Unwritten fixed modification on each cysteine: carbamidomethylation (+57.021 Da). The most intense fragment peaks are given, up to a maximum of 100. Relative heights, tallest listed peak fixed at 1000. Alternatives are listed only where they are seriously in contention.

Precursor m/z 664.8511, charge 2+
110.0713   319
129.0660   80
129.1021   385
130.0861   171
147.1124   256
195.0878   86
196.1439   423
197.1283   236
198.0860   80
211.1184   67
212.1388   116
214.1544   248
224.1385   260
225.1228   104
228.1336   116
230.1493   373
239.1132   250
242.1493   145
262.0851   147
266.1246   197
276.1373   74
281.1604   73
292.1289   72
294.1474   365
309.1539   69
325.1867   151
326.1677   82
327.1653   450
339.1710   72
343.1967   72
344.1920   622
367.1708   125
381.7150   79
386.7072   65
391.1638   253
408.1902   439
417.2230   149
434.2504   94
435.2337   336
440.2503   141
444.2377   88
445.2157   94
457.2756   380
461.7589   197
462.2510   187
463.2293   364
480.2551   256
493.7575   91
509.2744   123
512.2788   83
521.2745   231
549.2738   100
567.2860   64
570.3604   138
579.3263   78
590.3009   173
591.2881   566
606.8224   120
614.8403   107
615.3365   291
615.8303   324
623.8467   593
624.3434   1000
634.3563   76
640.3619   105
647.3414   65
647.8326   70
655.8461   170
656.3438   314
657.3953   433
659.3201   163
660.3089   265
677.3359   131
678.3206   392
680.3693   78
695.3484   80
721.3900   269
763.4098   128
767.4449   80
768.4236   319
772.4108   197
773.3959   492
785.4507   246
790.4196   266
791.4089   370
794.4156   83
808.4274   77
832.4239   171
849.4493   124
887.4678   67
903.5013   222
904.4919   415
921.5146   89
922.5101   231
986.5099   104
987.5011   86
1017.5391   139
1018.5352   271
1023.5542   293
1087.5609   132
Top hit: QLTHQSIINM[Oxidation]K
Posterior probability: 99%
Mods: oxidation on M10 | Elemental formula: C56H97N17O18S | Theoretical neutral mass: 1327.6918 Da | Mass error: -3.1 ppm | Intensity explained: 62% | Cleavages seen: 9 of 10 | Observed mass: 1327.688 Da
Annotation:
* 147.1124 = y1
* 294.1474 = y2
* 408.1902 = y3
* 521.2745 = y4
* 634.3563 = y5
* 721.3900 = y6
* 849.4493 = y7
* 986.5099 = y8
* 493.7575 = y8 2+
* 1087.5609 = y9
* 242.1493 = b2
* 343.1967 = b3
* 480.2551 = b4
* 695.3484 = b6
* 808.4274 = b7
* 921.5146 = b8
* 129.1021 = y1-H2O
* 130.0861 = y1-NH3
* 230.1493 = y2-CH4SO
* 276.1373 = y2-H2O
* 344.1920 = y3-CH4SO
* 391.1638 = y3-NH3
* 457.2756 = y4-CH4SO
* 570.3604 = y5-CH4SO
* 657.3953 = y6-CH4SO
* 785.4507 = y7-CH4SO
* 832.4239 = y7-NH3
* 922.5101 = y8-CH4SO
* 461.7589 = y8-CH4SO 2+
* 1023.5542 = y9-CH4SO
* 224.1385 = b2-H2O
* 225.1228 = b2-NH3
* 325.1867 = b3-H2O
* 326.1677 = b3-NH3
* 463.2293 = b4-NH3
* 590.3009 = b5-H2O
* 591.2881 = b5-NH3
* 677.3359 = b6-H2O
* 678.3206 = b6-NH3
* 339.1710 = b6-H2O 2+
* 790.4196 = b7-H2O
* 791.4089 = b7-NH3
* 903.5013 = b8-H2O
* 904.4919 = b8-NH3
* 1017.5391 = b9-H2O
* 1018.5352 = b9-NH3
* 509.2744 = b9-H2O 2+
* 214.1544 = a2
* 655.8461 = parent-H2O 2+
* 656.3438 = parent-NH3 2+
* 211.1184 = TH-CO internal
* 228.1336 = IN internal
* 239.1132 = TH internal
* 262.0851 = NM[Oxidation] internal
* 266.1246 = HQ internal
* 367.1708 = THQ internal
* 110.0713 = imm. H

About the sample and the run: The analysed material came from Homo sapiens. Digestion enzyme: trypsin. Ions fragmented via HCD.